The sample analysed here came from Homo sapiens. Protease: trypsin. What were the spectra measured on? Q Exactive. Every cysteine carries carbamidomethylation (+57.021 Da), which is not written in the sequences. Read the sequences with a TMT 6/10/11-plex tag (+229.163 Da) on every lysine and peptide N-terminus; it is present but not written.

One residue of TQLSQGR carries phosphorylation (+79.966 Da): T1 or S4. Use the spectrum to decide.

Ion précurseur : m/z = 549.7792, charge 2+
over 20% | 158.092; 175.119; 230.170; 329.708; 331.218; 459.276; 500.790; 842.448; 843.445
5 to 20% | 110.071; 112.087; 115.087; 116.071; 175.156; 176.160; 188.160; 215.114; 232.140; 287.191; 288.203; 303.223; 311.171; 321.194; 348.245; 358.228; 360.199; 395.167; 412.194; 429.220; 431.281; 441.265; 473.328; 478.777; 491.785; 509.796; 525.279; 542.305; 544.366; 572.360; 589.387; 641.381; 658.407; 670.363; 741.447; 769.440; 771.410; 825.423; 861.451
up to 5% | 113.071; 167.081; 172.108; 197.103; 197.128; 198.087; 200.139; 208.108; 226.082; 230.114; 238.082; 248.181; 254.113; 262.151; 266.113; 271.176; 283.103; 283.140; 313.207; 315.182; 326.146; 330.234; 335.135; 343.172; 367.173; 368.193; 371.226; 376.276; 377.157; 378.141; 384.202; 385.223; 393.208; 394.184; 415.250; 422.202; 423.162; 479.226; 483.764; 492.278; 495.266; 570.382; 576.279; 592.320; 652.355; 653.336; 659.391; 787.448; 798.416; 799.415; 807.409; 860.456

The modification resides on S4; written in full, TQLS[Phospho]QGR. When tested against b1 at 331.218, b2 at 459.276 and b3 at 572.360, the placement at S4 holds and the placement at T1 does not.

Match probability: 0.99
Explained peaks:
175.119: y1
232.140: y2
360.199: y3
331.218: b1
459.276: b2
572.360: b3
158.092: y1-NH3
215.114: y2-NH3
343.172: y3-NH3
429.220: y4-H3PO4
542.305: y5-H3PO4
670.363: y6-H3PO4
441.265: b2-H2O
641.381: b4-H3PO4
769.440: b5-H3PO4
303.223: a1
431.281: a2
544.366: a3
500.790: p-H3PO4 2+
112.087: imm. R-NH3
230.170: whole tag